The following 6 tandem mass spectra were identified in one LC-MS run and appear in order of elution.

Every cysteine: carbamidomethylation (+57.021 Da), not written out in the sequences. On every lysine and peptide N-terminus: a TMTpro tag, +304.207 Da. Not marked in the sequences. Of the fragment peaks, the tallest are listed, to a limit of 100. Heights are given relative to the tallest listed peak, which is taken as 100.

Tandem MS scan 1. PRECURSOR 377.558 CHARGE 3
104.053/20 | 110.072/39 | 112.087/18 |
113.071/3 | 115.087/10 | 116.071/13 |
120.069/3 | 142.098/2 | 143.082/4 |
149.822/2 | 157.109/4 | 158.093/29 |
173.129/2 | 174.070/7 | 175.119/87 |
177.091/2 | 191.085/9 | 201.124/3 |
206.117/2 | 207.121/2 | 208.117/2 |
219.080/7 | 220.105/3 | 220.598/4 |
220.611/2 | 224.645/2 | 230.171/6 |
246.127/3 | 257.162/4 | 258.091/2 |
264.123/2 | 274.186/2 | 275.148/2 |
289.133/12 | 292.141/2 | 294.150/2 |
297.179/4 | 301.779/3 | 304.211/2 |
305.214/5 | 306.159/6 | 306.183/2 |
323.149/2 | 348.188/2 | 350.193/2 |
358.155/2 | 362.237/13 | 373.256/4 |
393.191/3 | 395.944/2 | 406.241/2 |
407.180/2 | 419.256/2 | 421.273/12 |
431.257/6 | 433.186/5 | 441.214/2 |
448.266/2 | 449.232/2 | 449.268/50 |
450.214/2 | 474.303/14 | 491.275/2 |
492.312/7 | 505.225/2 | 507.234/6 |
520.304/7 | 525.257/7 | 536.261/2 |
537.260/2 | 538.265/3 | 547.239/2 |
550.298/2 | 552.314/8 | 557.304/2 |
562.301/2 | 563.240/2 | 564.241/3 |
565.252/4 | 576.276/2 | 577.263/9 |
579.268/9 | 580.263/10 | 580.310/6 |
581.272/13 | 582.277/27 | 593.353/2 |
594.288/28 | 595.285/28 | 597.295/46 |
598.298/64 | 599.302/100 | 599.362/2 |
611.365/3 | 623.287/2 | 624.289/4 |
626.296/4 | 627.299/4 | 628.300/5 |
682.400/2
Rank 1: GSAHTVVR 0.99
Marked peaks:
| m/z | ion |
|---|---|
| 175.119 | y1 |
| 449.268 | b2 |
| 110.072 | Imm-H |
| 158.093 | y1-NH3 |
| 112.087 | Imm-R-NH3 |
| 474.303 | y4 |
| 362.237 | b1 |
| 421.273 | a2 |
| 520.304 | b3 |
| 492.312 | a3 |
| 431.257 | b2-H2O |
| 305.214 | intact tag |
| 297.179 | y5-H2O++ |
| 157.109 | y1-H2O |
| 373.256 | y3 |
| 257.162 | y2-NH3 |
| 611.365 | y5 |
| 274.186 | y2 |
| 593.353 | y5-H2O |
| 306.183 | y5++ |
| 682.400 | y6 |

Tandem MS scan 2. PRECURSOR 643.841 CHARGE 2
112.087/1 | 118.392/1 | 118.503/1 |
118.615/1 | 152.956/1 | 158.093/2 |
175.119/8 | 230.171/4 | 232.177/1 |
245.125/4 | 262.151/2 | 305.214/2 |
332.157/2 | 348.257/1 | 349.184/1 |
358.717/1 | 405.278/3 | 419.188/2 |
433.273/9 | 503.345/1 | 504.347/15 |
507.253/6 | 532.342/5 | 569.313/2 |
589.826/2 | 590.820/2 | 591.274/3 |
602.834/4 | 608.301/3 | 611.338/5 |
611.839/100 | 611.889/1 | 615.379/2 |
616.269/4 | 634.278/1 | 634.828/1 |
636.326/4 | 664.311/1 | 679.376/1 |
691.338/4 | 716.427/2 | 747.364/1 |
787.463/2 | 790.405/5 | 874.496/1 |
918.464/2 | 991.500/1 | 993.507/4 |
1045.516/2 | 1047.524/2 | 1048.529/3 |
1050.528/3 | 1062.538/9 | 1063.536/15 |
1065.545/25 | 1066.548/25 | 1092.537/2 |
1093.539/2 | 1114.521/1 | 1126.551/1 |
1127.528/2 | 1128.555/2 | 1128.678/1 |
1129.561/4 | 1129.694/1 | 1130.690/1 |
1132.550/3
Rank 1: QVM(ox)TASSSR 0.99
Marked peaks:
| m/z | ion |
|---|---|
| 611.839 | prec-CH4SO++ |
| 504.347 | a2 |
| 433.273 | b1 |
| 175.119 | y1 |
| 507.253 | y5 |
| 790.405 | y8-CH4SO |
| 532.342 | b2 |
| 245.125 | y2-NH3 |
| 691.338 | y7-CH4SO |
| 608.301 | y6 |
| 405.278 | a1 |
| 591.274 | y6-NH3 |
| 158.093 | y1-NH3 |
| 332.157 | y3-NH3 |
| 305.214 | intact tag |
| 419.188 | y4-NH3 |
| 787.463 | b5-CH4SO |
| 615.379 | b3-CH4SO |
| 262.151 | y2 |
| 716.427 | b4-CH4SO |
| 349.184 | y3 |
| 112.087 | Imm-R-NH3 |
| 874.496 | b6-CH4SO |
| 634.828 | prec-H2O++ |
| 679.376 | b3 |

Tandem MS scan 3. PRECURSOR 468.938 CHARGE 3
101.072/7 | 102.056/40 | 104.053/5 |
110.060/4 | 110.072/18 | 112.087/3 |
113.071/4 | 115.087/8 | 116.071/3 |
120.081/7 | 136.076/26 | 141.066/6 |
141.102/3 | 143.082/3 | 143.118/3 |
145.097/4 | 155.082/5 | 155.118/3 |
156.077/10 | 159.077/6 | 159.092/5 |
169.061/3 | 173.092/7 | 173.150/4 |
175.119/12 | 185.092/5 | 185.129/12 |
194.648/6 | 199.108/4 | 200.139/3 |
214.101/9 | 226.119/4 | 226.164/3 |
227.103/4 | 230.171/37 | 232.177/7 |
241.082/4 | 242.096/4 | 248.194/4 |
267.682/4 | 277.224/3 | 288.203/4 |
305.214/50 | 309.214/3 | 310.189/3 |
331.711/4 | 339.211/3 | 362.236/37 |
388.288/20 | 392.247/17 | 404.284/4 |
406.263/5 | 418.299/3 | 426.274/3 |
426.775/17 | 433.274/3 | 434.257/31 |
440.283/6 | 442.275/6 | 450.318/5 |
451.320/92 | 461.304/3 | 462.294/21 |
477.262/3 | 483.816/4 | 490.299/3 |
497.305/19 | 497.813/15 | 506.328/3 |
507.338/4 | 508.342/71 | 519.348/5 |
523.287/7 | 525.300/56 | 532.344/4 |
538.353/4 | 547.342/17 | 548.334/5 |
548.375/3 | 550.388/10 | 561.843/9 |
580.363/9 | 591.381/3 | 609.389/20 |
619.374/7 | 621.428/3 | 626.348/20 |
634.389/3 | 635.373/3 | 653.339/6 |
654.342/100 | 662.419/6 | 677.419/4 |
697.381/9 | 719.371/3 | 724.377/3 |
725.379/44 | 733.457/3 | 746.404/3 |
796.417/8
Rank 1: GYEAATGK 0.99
Marked peaks:
| m/z | ion |
|---|---|
| 654.342 | b3 |
| 451.320 | y1 |
| 508.342 | y2 |
| 525.300 | b2 |
| 305.214 | intact tag |
| 725.379 | b4 |
| 102.056 | Imm-E |
| 362.236 | b1 |
| 136.076 | Imm-Y |
| 626.348 | a3 |
| 609.389 | y3 |
| 497.305 | a2 |
| 697.381 | a4 |
| 115.087 | internal-AA-CO |
| 796.417 | b5 |
| 173.092 | internal-AT |
| 662.419 | y4-H2O |
| 141.066 | internal-TG-H2O |
| 159.077 | internal-TG |
| 155.082 | internal-AT-H2O |
| 331.711 | y4-H2O++ |
| 145.097 | internal-AT-CO |
| 143.082 | internal-AA |
| 591.381 | y3-H2O |
| 226.164 | y1++ |
| 733.457 | y5-H2O |

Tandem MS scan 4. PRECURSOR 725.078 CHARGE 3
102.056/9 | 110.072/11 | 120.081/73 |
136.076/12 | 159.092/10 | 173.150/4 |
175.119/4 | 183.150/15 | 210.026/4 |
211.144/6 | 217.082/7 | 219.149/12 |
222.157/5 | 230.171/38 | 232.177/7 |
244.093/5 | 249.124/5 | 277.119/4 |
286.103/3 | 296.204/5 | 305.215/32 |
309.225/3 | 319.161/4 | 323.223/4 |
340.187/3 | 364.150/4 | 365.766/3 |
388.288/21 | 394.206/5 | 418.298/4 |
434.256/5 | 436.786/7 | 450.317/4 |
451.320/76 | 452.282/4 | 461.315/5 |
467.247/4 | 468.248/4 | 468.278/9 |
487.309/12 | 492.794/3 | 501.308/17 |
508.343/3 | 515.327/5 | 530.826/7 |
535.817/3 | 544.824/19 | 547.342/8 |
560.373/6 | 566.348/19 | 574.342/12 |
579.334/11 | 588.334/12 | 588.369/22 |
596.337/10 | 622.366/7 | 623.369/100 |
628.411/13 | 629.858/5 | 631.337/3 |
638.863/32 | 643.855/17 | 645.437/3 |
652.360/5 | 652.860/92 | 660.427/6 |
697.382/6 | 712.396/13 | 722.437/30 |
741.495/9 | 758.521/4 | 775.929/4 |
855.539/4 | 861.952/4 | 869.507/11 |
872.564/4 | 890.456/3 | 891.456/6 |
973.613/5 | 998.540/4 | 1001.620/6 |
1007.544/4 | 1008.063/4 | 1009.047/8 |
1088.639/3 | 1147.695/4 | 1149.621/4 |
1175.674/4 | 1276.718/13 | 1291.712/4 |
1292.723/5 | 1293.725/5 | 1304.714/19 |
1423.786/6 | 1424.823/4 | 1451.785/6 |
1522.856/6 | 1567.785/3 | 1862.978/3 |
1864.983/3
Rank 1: RAILNESSEFVGDK 0.99
Marked peaks:
| m/z | ion |
|---|---|
| 623.369 | y3 |
| 652.860 | b9++ |
| 451.320 | y1 |
| 120.081 | Imm-F |
| 305.215 | intact tag |
| 722.437 | y4 |
| 566.348 | y2 |
| 544.824 | b7++ |
| 1304.714 | b9 |
| 643.855 | b9-H2O++ |
| 501.308 | b6++ |
| 628.411 | b3-NH3 |
| 1276.718 | a9 |
| 588.334 | b8++ |
| 869.507 | y5 |
| 579.334 | b8-H2O++ |
| 102.056 | Imm-E |
| 741.495 | b4-NH3 |
| 217.082 | internal-ES |
| 436.786 | b5++ |
| 1423.786 | a10 |
| 1451.785 | b10 |
| 461.315 | b1 |
| 249.124 | internal-EF-CO |
| 515.327 | b2-NH3 |
| 244.093 | internal-NE |
| 775.929 | b11++ |
| 872.564 | b5 |
| 861.952 | b13++ |
| 758.521 | b4 |
| 277.119 | internal-EF |
| 1175.674 | b8 |
| 855.539 | b5-NH3 |
| 998.540 | y6 |
| 323.223 | b3++ |
| 364.150 | internal-SEF |
| 535.817 | b7-H2O++ |
| 1088.639 | b7 |
| 645.437 | b3 |
| 492.794 | b6-NH3++ |

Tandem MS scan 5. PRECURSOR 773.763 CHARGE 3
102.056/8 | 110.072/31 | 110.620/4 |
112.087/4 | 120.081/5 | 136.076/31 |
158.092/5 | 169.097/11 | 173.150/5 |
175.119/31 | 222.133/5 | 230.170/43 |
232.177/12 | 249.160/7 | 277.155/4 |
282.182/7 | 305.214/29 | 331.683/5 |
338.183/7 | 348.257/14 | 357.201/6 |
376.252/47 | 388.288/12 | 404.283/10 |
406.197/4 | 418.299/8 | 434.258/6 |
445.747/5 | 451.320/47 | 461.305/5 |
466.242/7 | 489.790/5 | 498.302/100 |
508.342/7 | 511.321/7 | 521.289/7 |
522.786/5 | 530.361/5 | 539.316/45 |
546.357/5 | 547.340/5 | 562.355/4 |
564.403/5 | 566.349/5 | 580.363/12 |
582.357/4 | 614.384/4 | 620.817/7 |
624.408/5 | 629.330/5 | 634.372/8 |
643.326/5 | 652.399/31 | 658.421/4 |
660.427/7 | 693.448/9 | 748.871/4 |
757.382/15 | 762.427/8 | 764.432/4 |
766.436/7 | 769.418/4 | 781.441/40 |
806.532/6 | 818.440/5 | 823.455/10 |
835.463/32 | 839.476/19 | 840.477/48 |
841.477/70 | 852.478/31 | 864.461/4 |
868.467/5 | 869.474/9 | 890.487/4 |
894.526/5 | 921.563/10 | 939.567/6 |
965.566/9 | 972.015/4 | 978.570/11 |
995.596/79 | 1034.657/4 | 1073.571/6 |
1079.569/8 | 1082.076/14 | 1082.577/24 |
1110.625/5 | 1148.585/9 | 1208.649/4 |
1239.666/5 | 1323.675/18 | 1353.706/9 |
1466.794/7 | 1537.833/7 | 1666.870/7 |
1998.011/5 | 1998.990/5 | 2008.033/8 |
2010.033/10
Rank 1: SELQGTNNHLDLLEK 0.90
Marked peaks:
| m/z | ion |
|---|---|
| 451.320 | y1 |
| 110.072 | Imm-H |
| 305.214 | intact tag |
| 757.382 | b11++ |
| 580.363 | y2 |
| 921.563 | y5 |
| 693.448 | y3 |
| 1148.585 | b8 |
| 102.056 | Imm-E |
| 634.372 | b3 |
| 762.427 | b4 |
| 521.289 | b2 |
| 806.532 | y4 |
| 643.326 | b9++ |
| 562.355 | y2-H2O |
| 748.871 | b11-NH3++ |
Likely interfering peptide: AYIEALNEDPKQYR/3 at m/z 773.43, with y1 175.119, y2 338.183, y3 466.242, b2 539.316, b3 652.399, b4 781.441, b5 852.478, b6 965.566, y5 995.596, y6 1110.625, b8 1208.649, y7 1239.666, b9 1323.675, y8 1353.706, y9 1466.794, y10 1537.833, y11 1666.870

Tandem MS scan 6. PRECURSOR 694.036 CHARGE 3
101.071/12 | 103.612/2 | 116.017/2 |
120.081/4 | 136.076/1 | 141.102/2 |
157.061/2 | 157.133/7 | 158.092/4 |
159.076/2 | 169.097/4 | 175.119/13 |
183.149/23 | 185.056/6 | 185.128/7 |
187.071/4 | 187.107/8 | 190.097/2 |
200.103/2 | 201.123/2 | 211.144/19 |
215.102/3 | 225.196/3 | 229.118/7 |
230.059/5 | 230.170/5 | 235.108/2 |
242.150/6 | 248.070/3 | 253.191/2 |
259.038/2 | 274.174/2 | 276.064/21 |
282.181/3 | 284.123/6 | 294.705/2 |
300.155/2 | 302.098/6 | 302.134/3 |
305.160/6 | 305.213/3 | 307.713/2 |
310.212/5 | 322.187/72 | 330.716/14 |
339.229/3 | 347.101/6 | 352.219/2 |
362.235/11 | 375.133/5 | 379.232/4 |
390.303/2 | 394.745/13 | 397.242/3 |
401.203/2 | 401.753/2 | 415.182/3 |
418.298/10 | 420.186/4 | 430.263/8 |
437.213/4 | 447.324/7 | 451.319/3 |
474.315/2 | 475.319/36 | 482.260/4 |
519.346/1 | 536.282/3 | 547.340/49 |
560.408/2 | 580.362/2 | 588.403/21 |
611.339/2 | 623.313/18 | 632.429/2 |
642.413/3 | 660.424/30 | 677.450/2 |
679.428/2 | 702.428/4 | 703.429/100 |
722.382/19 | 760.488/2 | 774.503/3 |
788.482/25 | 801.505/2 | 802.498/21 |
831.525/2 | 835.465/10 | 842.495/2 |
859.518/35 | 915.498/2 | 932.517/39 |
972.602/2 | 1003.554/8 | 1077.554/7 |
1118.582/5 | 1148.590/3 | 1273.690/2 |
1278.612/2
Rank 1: GILDVCDAPLVSVDFR 0.90
Marked peaks:
| m/z | ion |
|---|---|
| 703.429 | b4 |
| 322.187 | y2 |
| 932.517 | y8 |
| 475.319 | b2 |
| 183.149 | internal-PL-CO |
| 802.498 | b5 |
| 276.064 | internal-CD |
| 588.403 | b3 |
| 722.382 | y6 |
| 211.144 | internal-PL |
| 623.313 | y5 |
| 175.119 | y1 |
| 362.235 | b1 |
| 835.465 | y7 |
| 1003.554 | y9 |
| 187.107 | internal-VS |
| 447.324 | a2 |
| 1077.554 | b7 |
| 229.118 | internal-LD |
| 347.101 | internal-CDA |
| 284.123 | internal-DAP |
| 305.160 | y2-NH3 |
| 375.133 | internal-DVC |
| 1118.582 | y10 |
| 310.212 | internal-PLV |
| 120.081 | Imm-F |
| 187.071 | internal-DA |
| 158.092 | y1-NH3 |
| 169.097 | internal-AP |
| 420.186 | y3-NH3 |
| 437.213 | y3 |
| 774.503 | a5 |
| 305.213 | intact tag |
| 248.070 | internal-CD-CO |
| 215.102 | internal-DV |
| 536.282 | y4 |
| 397.242 | internal-PLVS |
| 1148.590 | b8 |
| 282.181 | internal-APL |
| 302.134 | internal-SVD |
| 611.339 | internal-PLVSVD |
| 159.076 | internal-DA-CO |
| 1278.612 | y11 |
| 201.123 | internal-LD-CO |
| 560.408 | a3 |
| 915.498 | y8-NH3 |
| 141.102 | internal-AP-CO |
| 401.203 | internal-VSVD |

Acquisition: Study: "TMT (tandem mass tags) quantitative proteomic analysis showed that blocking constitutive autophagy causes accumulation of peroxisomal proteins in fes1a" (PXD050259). Species: Arabidopsis thaliana. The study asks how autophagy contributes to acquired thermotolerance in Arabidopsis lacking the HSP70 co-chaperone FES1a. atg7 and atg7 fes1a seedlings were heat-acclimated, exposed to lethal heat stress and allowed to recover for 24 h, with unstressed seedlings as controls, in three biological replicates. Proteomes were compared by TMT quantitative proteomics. The sample: material: seedlings; medium: MS solid medium. Proteins were cut into peptides with trypsin. Instrument used: Q Exactive HF. Fragmentation used: HCD.